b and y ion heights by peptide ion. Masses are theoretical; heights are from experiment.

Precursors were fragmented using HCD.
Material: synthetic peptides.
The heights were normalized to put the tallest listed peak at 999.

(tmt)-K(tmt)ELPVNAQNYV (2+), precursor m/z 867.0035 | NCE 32
[726.932, 999] (b9(2+))
[669.911, 729] (b8(2+))
[570.363, 420] (b6(2+))
[605.882, 390] (b7(2+))
[829.555, 340] (b3)
[808.464, 260] (b10(2+))
[716.471, 170] (b2)
[513.342, 160] (b5(2+))
[1025.676, 140] (b5)
[1210.756, 130] (b7)
[1139.719, 110] (b6)
[281.150, 90] (y2)
[1338.815, 90] (b8)
[587.428, 60] (b1)
[926.608, 50] (b4)
[523.251, 30] (y4)
[904.452, 30] (y8)
[395.193, 20] (y3)

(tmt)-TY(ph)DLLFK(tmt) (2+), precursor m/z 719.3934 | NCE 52
[689.274, 999] (b3)
[376.276, 360] (y1)
[331.218, 310] (b1)
[523.344, 230] (y2)
[574.248, 120] (b2)
[802.359, 110] (b4)
[636.428, 50] (y3)
[749.512, 30] (y4)
[915.443, 20] (b5)

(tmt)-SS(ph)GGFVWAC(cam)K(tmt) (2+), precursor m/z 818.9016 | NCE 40
[536.306, 999] (y2)
[607.344, 959] (y3)
[376.276, 949] (y1)
[793.423, 769] (y4)
[317.202, 709] (b1)
[892.491, 210] (y5)
[745.312, 130] (b5)
[1153.603, 110] (y8)
[598.244, 100] (b4)
[484.201, 80] (b2)
[844.380, 60] (b6)
[1039.560, 50] (y6)
[1096.581, 50] (y7)

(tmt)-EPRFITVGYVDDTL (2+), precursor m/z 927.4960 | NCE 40
[359.213, 999] (b1)
[565.332, 989] (b8(2+))
[646.864, 519] (b9(2+))
[811.425, 519] (b12(2+))
[753.911, 490] (b11(2+))
[1129.657, 420] (b8)
[233.150, 300] (y2)
[696.398, 180] (b10(2+))
[1292.720, 170] (b9)
[536.821, 160] (b7(2+))
[612.367, 160] (b3)
[973.567, 160] (b6)
[1495.779, 130] (y13)
[132.102, 100] (y1)
[759.435, 100] (b4)
[872.519, 60] (b5)
[1072.635, 60] (b7)

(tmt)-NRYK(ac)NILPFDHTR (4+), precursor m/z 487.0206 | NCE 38
[474.267, 999] (b5(2+))
[530.809, 380] (b6(2+))
[413.226, 340] (y3)
[772.374, 260] (y6)
[528.253, 150] (y4)
[675.321, 130] (y5)
[587.351, 100] (b7(2+))
[175.119, 90] (y1)
[276.167, 90] (y2)
[417.245, 90] (b4(2+))
[386.690, 60] (y6(2+))
[947.526, 60] (b5)
[207.116, 40] (y3(2+))
[663.378, 40] (b3)
[316.514, 20] (b5(3+))
[338.164, 20] (y5(2+))
[1060.610, 20] (b6)
[250.661, 10] (b2(2+))
[264.630, 10] (y4(2+))
[278.499, 10] (b4(3+))
[332.192, 10] (b3(2+))

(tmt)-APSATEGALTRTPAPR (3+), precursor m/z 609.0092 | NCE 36
[762.910, 999] (y15(2+))
[520.304, 480] (y10(2+))
[301.207, 450] (b1)
[175.119, 350] (y1)
[777.428, 300] (b14(2+))
[786.419, 220] (b6)
[914.478, 210] (b8)
[440.262, 200] (y4)
[556.329, 190] (b4)
[541.309, 160] (y5)
[657.377, 160] (b5)
[825.954, 160] (b15(2+))
[272.172, 110] (y2)
[843.441, 110] (b7)
[642.859, 90] (b11(2+))
[485.292, 70] (b3)
[714.384, 70] (y14(2+))
[693.383, 60] (b12(2+))
[635.349, 40] (y12(2+))
[741.909, 40] (b13(2+))
[1027.562, 40] (b9)
[343.209, 30] (y3)
[456.275, 30] (y8(2+))
[584.825, 30] (y11(2+))
[670.868, 30] (y13(2+))
[491.793, 20] (y9(2+))